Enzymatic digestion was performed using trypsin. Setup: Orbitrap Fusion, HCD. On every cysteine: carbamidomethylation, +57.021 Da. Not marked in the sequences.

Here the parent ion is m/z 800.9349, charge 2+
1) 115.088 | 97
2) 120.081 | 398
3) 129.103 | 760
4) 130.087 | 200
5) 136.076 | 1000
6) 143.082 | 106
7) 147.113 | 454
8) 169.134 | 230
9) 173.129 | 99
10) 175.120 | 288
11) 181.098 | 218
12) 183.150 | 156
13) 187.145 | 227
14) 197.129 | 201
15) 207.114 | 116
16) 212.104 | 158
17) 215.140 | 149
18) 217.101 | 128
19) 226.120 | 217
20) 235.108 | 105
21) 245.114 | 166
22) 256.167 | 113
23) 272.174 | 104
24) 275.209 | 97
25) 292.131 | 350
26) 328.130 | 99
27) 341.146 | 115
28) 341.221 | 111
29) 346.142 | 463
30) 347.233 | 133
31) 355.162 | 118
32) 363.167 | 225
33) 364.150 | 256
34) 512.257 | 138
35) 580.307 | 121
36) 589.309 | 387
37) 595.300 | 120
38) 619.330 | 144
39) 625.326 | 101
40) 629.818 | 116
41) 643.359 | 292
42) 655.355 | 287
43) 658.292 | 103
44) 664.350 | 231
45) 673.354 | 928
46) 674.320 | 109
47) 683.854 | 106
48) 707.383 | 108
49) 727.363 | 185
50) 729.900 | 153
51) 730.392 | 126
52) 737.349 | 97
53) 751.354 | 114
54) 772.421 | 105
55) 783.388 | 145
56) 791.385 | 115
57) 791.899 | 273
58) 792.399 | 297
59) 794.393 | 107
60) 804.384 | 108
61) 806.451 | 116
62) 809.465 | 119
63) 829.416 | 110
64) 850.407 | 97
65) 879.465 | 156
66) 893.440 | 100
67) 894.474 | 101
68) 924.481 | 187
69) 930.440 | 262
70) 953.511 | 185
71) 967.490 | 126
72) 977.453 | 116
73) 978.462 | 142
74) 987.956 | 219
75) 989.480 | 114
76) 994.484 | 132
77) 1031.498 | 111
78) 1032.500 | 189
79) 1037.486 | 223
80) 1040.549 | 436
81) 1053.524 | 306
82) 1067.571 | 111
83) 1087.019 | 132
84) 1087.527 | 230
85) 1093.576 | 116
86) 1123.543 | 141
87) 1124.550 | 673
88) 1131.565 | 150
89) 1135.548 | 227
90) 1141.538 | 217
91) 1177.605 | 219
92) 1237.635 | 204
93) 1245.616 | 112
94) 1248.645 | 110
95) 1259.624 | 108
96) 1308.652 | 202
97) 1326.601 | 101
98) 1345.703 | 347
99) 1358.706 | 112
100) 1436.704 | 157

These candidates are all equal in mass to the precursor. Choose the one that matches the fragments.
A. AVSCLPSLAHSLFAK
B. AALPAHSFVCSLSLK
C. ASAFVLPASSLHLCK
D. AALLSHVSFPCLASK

B. Matches among the b and y ions: 2 for A, 16 for B, 1 for C and 6 for D.

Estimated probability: 99%
Fragment matches:
mz,ion
115.088,a_2
120.081,immonium F
129.103,y_1-H2O
130.087,y_1-NH3
143.082,b_2
147.113,y_1
256.167,b_3
347.233,y_3
512.257,y_9-NH3^2
580.307,y_10-H2O^2
589.309,y_10^2
664.350,y_12-H2O^2
673.354,y_12^2
707.383,y_6
729.900,y_13^2
806.451,y_7
894.474,b_9
953.511,y_8
1040.549,y_9
1123.543,b_11-H2O
1141.538,b_11
1177.605,y_10
1248.645,y_11
1345.703,y_12